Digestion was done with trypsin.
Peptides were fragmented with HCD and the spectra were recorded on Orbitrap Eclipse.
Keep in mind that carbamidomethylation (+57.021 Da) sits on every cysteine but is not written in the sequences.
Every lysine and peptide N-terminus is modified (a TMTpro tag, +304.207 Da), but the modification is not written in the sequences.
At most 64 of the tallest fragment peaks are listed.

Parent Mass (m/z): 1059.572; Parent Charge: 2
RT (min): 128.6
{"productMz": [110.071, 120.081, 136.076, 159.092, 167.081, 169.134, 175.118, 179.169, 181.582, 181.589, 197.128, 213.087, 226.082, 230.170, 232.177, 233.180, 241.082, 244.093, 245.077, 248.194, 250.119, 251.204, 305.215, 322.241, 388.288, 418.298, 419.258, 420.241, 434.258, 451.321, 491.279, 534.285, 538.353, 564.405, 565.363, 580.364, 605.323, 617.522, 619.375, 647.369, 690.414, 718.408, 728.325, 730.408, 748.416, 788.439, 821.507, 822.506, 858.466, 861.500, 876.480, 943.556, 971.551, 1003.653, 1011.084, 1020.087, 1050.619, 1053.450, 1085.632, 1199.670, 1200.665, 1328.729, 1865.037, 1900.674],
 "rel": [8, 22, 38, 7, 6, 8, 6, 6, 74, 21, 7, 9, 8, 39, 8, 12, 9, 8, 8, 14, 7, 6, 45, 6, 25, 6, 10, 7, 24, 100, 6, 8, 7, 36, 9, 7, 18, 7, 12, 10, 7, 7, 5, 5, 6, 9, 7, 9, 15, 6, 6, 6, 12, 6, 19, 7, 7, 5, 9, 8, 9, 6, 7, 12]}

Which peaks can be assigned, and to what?
y1 (451.321); y2 (564.405); y4 (821.507); b1 (434.258); b2 (491.279); b3 (605.323); b4 (718.408); y10-H2O++ (748.416); b6-H3PO4 (858.466); b7-H3PO4 (971.551); b9-H3PO4 (1199.670); a4 (690.414); whole tag (305.215); b9-H3PO4 iso1 (1200.665)

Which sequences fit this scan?
EGNLS(+79.97)AIIDQEIK
Posterior probability: 99%

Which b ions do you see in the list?
b1, b2, b3 and b4.

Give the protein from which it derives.
Non-canonical E2 ubiquitin-conjugating enzyme C-terminal domain-containing protein (PF3D7_0811400, C0H4U0), residues 64 to 76.